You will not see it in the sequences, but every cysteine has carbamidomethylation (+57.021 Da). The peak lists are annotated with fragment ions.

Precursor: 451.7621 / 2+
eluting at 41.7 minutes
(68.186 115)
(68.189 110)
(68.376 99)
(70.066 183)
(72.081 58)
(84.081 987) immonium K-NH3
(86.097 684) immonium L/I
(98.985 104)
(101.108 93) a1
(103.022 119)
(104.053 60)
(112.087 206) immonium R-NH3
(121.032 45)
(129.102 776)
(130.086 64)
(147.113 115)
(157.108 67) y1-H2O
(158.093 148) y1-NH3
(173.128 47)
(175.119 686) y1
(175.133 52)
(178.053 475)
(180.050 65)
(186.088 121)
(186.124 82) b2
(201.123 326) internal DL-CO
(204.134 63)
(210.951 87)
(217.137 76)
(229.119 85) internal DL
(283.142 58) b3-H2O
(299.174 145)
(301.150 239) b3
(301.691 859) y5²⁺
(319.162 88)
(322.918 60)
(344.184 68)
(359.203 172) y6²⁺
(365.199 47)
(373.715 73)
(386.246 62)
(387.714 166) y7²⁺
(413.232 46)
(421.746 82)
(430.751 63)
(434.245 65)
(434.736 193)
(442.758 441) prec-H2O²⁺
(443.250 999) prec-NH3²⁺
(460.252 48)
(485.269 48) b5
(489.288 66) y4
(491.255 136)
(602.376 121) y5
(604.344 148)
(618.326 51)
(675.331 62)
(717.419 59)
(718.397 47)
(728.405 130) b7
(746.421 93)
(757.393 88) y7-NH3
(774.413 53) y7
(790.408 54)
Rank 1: KGDLASRR 99%
Calculated monoisotopic mass: 901.5094 Da; Share of listed intensity explained: 60%; Bond coverage: 6 of 7; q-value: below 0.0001; From protein: Large ribosomal subunit protein bL17 (rplQ, Q99S46); Residues: 53-60; Organism: Staphylococcus aureus; Measured neutral mass: 901.510 Da; Order taken from the database: S6-R7

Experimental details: Source organism: Staphylococcus aureus. Sample conditions: material: cytoplasmic proteins; method: label-free nanoLC-MS/MS. Proteolysis was carried out with trypsin.